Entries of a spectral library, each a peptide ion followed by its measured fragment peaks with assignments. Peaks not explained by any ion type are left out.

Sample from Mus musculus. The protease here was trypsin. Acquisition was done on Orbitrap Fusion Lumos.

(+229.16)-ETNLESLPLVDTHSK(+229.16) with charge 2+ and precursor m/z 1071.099
183.150	100	internal LP-CO
211.144	124	internal LP
230.171	999	intact tag
239.114	57	internal TH
310.213	55	internal PLV
331.219	276	a1
359.214	440	b1
376.277	339	y1
425.240	150	internal PLVD
432.266	90	a2
460.261	238	b2
463.309	624	y2
546.309	167	a3
556.294	54	b3-H2O
574.305	660	b3
600.368	317	y3
659.394	315	a4
663.347	56	internal PLVDTH
683.405	58	y4-H2O
687.389	355	b4
701.416	522	y4
788.437	174	a5
798.426	55	b5-H2O
816.434	894	b5
875.469	173	a6
885.453	334	b6-H2O
903.463	761	b6
915.511	102	y6
988.553	167	a7
998.537	214	b7-H2O
1016.547	307	b7
1107.637	68	y8-H2O
1125.648	351	y8
1325.762	61	b10
Probability correct: 99%

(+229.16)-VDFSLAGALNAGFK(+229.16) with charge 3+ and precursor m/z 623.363
120.081	709	Imm-F
158.093	93	internal NA-CO
186.088	132	internal NA
228.135	115	internal LN
230.171	806	intact tag
329.239	123	b1
376.277	818	y1
444.266	368	b2
523.345	335	y2
580.367	999	y3
591.335	217	b3
651.404	310	y4
660.357	504	b4-H2O
678.367	902	b4
748.420	131	y5-NH3
763.456	190	a5
765.447	328	y5
773.440	125	b5-H2O
791.451	627	b5
862.491	271	b6
919.510	656	b7
962.551	122	a8
990.547	339	b8
Probability correct: 99%

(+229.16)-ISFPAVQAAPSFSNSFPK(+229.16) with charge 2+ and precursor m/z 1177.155
120.081	83	Imm-F
169.097	107	internal PA
230.170	999	intact tag
268.166	91	internal PAV
315.260	201	a1
343.255	282	b1
376.276	211	y1
396.225	93	internal PAVQ
402.291	46	a2
412.276	130	b2-H2O
430.287	591	b2
473.329	805	y2
549.360	254	a3
559.344	77	b3-H2O
577.355	367	b3
620.270	56	internal PSFSNS
620.398	86	y3
674.410	50	b4
717.451	97	a5
745.445	254	b5
816.518	68	a6
844.513	186	b6
908.510	51	y6
972.570	123	b7
1043.605	71	b8
1114.641	72	b9
1239.654	61	y9
Probability correct: 99%

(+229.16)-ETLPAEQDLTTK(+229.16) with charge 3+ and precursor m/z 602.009
141.103	55	internal PA-CO
169.097	105	internal PA
230.171	370	intact tag
244.093	74	internal QD
298.140	108	internal PAE
331.219	51	a1
359.214	167	b1
376.276	395	y1
432.266	51	a2
460.261	432	b2
477.324	434	y2
541.226	77	internal PAEQD
545.350	178	a3
555.335	80	b3-H2O
573.345	999	b3
578.372	519	y3
670.398	79	b4
691.456	141	y4
713.441	93	a5
741.435	407	b5
806.483	89	y5
842.482	68	a6
870.478	183	b6
1045.572	65	y7-H2O
1113.562	110	b8
Probability correct: 99%

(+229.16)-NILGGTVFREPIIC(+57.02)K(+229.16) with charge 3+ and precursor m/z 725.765
120.081	345	Imm-F
183.150	87	internal PI-CO
211.145	81	internal PI
230.171	999	intact tag
316.219	128	a1
344.214	520	b1
376.277	251	y1
429.303	214	a2
457.298	293	b2
536.308	300	y2
570.382	152	b3
594.360	53	b9++
627.404	60	b4
649.392	201	y3
684.425	103	b5
767.462	73	b6-H2O
785.473	185	b6
859.528	271	y5
859.997	67	y13++
884.541	142	b7
988.570	74	y6
Probability correct: 99%